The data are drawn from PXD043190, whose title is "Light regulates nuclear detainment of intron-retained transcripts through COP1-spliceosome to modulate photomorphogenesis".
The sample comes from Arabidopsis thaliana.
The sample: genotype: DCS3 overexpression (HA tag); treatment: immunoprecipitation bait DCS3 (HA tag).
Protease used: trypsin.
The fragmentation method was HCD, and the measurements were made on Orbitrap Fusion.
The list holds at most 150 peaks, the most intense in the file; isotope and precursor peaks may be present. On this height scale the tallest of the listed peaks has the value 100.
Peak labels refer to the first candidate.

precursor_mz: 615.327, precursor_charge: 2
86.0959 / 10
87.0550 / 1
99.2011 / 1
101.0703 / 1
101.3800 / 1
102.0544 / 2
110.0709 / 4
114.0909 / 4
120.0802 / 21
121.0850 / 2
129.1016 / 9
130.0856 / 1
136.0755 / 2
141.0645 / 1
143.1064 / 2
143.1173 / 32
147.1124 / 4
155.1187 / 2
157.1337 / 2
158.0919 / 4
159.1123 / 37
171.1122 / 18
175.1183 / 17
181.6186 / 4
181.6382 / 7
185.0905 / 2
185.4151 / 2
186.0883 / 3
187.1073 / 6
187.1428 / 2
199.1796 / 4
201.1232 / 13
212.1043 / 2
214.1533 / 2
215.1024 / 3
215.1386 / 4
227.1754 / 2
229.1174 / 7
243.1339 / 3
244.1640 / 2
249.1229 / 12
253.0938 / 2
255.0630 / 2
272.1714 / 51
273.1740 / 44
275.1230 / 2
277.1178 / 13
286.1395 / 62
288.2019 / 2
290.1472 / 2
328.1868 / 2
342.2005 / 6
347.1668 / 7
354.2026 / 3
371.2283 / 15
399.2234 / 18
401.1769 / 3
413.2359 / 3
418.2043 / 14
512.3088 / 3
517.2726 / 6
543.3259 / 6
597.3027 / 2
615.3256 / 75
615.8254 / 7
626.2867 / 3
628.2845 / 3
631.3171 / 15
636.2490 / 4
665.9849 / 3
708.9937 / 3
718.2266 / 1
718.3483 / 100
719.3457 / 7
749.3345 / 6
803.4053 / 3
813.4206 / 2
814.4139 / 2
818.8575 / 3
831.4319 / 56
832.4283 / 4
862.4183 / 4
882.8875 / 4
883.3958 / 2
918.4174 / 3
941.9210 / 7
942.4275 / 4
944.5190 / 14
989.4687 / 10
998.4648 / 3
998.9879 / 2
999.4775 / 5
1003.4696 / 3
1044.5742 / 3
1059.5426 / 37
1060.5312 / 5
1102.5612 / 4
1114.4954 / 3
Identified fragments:
| m/z | ion |
|---|---|
| 175.12 | y1 +R |
| 718.35 | y6 |
| 831.43 | y7 +L |
| 1059.54 | y9 +EV |
| 171.11 | b2 +GL |
| 399.22 | b4 +EV |
| 512.31 | b5 +L |
| 158.09 | y1-NH3 |
| 401.18 | y3-H2O |
| 813.42 | y7-H2O |
| 143.12 | a2 |
| 371.23 | a4 |
| 615.33 | parent^2 |
| 342.20 | internal LEV |
| 86.10 | Imm-L/I |
| 87.06 | Imm-N |
| 102.05 | Imm-E |
| 615.83 | parent^2 13C |
| 719.35 | y6 13C |
| 832.43 | y7 13C |
Possible identities:
  GLEVLGNKDER	probable
PTMs: none
Formula: C51H88N16O19
Bonds covered: 4 of 10
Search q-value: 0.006
Neutral mass: 1228.639 Da
Order not shown by the fragments: G1-L2, E3-V4, G6-E10